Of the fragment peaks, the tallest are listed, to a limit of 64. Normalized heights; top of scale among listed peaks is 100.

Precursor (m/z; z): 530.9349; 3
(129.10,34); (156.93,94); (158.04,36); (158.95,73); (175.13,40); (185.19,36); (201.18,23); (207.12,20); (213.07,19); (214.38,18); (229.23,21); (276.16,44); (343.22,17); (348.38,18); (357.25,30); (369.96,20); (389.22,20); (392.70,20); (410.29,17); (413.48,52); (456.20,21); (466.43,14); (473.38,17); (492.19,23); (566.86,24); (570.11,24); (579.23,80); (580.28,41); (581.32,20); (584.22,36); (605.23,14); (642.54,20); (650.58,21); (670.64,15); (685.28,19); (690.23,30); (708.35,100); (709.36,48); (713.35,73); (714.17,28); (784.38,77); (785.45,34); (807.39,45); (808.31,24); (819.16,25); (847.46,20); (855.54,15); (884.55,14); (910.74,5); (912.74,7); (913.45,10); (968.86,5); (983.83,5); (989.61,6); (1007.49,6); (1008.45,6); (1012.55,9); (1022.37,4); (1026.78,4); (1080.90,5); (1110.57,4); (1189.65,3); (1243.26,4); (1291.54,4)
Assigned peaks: 175.13 is y1, 276.16 is y2, 343.22 is b3, 357.25 is b6(2+), 389.22 is y3, 392.70 is b7(2+), 456.20 is b4, 492.19 is y4, 579.23 is y5, 580.28 is y5 iso1, 584.22 is b5, 708.35 is y6, 709.36 is y6 iso1, 713.35 is b6, 714.17 is b6 iso1, 784.38 is b7, 785.45 is b7 iso1, 807.39 is y7, 808.31 is y7 iso1, 989.61 is y9-H2O, 1007.49 is y9, 1012.55 is b9
Sequence: ARDIQEAVESCLTR, 99%
Mods: none | Formula: C64H111N21O24S | Precursor mass error: -0.2 ppm | Bond coverage: 11 of 13 | Source protein: Transmembrane and coiled-coil domains protein 2 (Tmcc2, Q80W04) | Position in protein: 599-612 | Observed mass: 1589.783 Da

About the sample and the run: Sample organism: Mus musculus. The sample: strain: Swiss; material: brain synaptic membrane fraction; time: postnatal day 15. Proteolysis was carried out with trypsin. Acquisition details: instrument Orbitrap Fusion, fragmentation HCD. The fragment scans are low resolution (about ±0.5 m/z).